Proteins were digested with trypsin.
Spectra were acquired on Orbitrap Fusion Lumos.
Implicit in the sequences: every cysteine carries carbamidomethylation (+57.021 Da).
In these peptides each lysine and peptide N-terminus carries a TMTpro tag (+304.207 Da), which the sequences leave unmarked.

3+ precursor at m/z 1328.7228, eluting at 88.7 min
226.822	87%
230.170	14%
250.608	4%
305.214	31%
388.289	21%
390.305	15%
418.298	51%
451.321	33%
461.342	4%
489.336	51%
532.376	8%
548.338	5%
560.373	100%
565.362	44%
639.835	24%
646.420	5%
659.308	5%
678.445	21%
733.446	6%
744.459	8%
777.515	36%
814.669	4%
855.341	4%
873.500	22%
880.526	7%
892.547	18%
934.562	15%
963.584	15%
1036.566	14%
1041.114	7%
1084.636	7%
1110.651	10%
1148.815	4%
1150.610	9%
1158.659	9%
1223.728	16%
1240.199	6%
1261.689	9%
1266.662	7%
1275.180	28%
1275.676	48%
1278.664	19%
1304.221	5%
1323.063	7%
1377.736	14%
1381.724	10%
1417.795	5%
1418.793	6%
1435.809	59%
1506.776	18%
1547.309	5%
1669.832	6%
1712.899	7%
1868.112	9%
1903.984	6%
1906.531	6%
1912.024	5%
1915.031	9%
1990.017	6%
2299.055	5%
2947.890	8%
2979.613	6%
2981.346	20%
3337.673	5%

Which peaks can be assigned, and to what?
cleaved tag: 305.214
a(1): 390.305
b(1): 418.298
y(1): 451.321
a(2): 461.342
b(2): 489.336
a(3): 532.376
y(2)-17: 548.338
b(3): 560.373
y(2): 565.362
int. NVK: 646.420
int. PDLFAD: 659.308
y(3): 678.445
b(5): 744.459
y(4): 777.515
b(6): 873.500
y(5): 892.547
y(11)^2: 934.562
y(6): 963.584
b(7): 1036.566
y(13)^2: 1041.114
y(14)^2: 1084.636
y(7): 1110.651
b(8): 1150.610
y(8): 1223.728
b(17)-17^2: 1266.662
b(17)^2: 1275.180
b(17)^2 M+1: 1275.676
b(9): 1278.664
y(17)^2: 1304.221
b(10): 1377.736
y(19)^2: 1417.795
y(10)-17: 1418.793
y(10): 1435.809
b(11): 1506.776
b(12): 1669.832
y(24)^2: 1712.899
y(11): 1868.112

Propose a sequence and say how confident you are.
* LAAPSEYNQVEYFSNVKPDLFADVINK (very strong)